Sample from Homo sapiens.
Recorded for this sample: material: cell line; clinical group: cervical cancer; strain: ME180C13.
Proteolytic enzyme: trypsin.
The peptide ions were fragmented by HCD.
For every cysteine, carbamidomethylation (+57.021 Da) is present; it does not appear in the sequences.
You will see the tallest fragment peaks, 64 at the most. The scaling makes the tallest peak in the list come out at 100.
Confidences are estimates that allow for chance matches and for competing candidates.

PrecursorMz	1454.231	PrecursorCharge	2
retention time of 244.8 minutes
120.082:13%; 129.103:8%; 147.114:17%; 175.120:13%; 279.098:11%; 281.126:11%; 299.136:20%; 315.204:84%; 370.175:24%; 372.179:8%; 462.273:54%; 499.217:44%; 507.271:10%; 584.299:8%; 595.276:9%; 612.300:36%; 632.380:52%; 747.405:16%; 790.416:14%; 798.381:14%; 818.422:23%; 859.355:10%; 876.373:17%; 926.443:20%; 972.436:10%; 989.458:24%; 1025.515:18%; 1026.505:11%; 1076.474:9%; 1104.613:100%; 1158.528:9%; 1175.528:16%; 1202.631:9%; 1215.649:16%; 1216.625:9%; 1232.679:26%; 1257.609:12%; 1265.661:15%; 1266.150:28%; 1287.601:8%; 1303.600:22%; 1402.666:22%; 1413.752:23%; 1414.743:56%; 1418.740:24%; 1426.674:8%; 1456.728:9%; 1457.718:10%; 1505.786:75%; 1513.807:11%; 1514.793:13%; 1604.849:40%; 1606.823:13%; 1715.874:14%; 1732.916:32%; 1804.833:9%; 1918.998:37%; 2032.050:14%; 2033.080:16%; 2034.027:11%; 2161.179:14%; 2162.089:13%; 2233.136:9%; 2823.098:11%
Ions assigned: 147.114 is y1 | 315.204 is y3 | 462.273 is y4 | 632.380 is y6 | 747.405 is y7 | 1104.613 is y10 | 1232.679 is y11 | 1418.740 is y12 | 1505.786 is y13 | 1604.849 is y14 | 1732.916 is y15 | 1918.998 is y16 | 2032.050 is y17 | 1265.661 is y22(2+) | 279.098 is b2 | 876.373 is b8 | 989.458 is b9 | 1175.528 is b10 | 1303.600 is b11 | 1402.666 is b12 | 129.103 is y1-H2O | 1215.649 is y11-NH3 | 1715.874 is y15-NH3 | 859.355 is b8-NH3 | 972.436 is b9-NH3 | 1158.528 is b10-NH3 | 281.126 is int(PSN-H2O) | 299.136 is int(PSN) | 370.175 is int(PSNA) | 499.217 is int(PSNAE) | 612.300 is int(PSNAEL) | 120.082 is imm. F
Candidate: YDVPSNAELWQVSWQPFLDGIFPAK (0.99)
Modifications: none; Elemental formula: C139H195N31O38; Calculated monoisotopic mass: 2906.4279 Da; Share of listed intensity explained: 67%; Source protein: Eukaryotic translation initiation factor 2A (EIF2A, Q9BY44); Protein's organism: Homo sapiens; Order not shown by the fragments: Y1-D2, P4-E8, P16-L18, G20-I21, P23-A24